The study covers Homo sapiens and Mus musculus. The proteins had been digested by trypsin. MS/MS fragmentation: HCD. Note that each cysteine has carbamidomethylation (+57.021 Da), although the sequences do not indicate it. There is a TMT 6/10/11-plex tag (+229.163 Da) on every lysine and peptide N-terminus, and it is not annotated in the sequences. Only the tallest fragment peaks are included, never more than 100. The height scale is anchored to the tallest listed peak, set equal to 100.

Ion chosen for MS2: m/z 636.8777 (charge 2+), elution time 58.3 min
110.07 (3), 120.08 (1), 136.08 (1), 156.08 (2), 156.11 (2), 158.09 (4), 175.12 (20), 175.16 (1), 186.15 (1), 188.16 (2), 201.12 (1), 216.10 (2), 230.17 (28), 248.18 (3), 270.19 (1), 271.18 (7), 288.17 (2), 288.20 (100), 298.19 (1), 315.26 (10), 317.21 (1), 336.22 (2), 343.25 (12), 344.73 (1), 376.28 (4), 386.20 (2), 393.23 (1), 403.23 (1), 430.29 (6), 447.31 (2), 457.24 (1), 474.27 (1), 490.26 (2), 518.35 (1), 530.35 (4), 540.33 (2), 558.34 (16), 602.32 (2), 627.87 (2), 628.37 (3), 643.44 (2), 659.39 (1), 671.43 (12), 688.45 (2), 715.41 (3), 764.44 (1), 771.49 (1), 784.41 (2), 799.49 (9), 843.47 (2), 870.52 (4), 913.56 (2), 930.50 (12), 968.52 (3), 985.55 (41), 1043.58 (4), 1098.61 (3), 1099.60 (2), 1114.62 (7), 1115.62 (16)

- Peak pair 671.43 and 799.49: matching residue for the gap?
  Taking the difference yields 128.06, in agreement with glutamine (Q), residue mass 128.06.

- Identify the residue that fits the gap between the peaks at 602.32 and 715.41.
  The spacing comes out at 113.09. That corresponds to leucine or isoleucine (L/I), residue mass 113.08.

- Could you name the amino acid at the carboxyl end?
  That is arginine (R).

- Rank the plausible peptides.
  ISQLQADLR (near certain)

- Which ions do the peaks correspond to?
  y1-NH3 = 158.09, y1 = 175.12, internal SQ = 216.10, tag ion = 230.17, y2-H2O = 270.19, y2-NH3 = 271.18, y2 = 288.20, a1 = 315.26, b1 = 343.25, y3-NH3 = 386.20, y3 = 403.23, b2 = 430.29, y4-NH3 = 457.24, y4 = 474.27, a3 = 530.35, b3-H2O = 540.33, b3 = 558.34, y5 = 602.32, precursor-H2O^2 = 627.87, precursor-NH3^2 = 628.37, a4 = 643.44, b4 = 671.43, y6 = 715.41, a5 = 771.49, b5 = 799.49, y7 = 843.47, b6 = 870.52, y8 = 930.50, b7-NH3 = 968.52, b7 = 985.55

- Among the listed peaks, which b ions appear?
  b1, b2, b3, b4, b5, b6 and b7.

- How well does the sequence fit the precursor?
  A theoretical m/z of 636.8773 puts the error at +0.6 ppm.

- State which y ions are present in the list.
  y1, y2, y3, y4, y5, y6, y7 and y8.

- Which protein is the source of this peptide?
  Galactosylgalactosylxylosylprotein 3-beta-glucuronosyltransferase 3 (B3gat3, P58158, Mus musculus), residues 51 to 59.